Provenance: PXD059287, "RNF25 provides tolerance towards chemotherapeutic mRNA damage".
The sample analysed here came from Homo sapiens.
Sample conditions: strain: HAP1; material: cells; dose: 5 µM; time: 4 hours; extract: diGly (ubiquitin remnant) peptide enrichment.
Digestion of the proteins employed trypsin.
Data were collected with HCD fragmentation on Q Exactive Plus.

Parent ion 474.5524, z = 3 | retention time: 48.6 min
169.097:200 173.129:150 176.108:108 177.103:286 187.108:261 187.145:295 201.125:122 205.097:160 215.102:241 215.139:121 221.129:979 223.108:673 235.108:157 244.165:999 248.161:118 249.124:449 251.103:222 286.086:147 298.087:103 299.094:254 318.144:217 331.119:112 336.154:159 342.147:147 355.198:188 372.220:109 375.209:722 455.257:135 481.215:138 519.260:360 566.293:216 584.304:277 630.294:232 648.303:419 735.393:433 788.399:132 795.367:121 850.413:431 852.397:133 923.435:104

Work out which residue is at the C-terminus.
Lysine, K.

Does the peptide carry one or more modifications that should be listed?
Yes. Present: oxidation on M9.

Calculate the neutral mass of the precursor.
1420.635 Da. Working: subtract the proton mass 1.00728 from the m/z, then multiply by 3.

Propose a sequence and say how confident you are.
TFSYAGFEM[Oxidation]QPK (near certain)

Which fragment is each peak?
244.165 [y2], 221.129 [a2], 223.108 [internal SY-28], 249.124 [b2], 648.303 [y5], 519.260 [y4], 177.103 [internal GF-28], 584.304 [y5-64], 630.294 [y5-18], 251.103 [internal SY], 318.144 [b3-18], 355.198 [y3-17], 205.097 [internal GF], 336.154 [b3], 235.108 [internal FS], 481.215 [b4-18], 852.397 [y7], 788.399 [y7-64], 795.367 [y6], 372.220 [y3], 923.435 [y8]

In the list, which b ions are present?
b2 and b3.

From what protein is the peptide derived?
T-complex protein 1 subunit eta (CCT7, Q99832), residues 219 to 230.

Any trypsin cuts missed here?
No.

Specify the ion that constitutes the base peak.
The ion at m/z 244.165 is y2, corresponding to the last 2 residues (PK), charge 1+.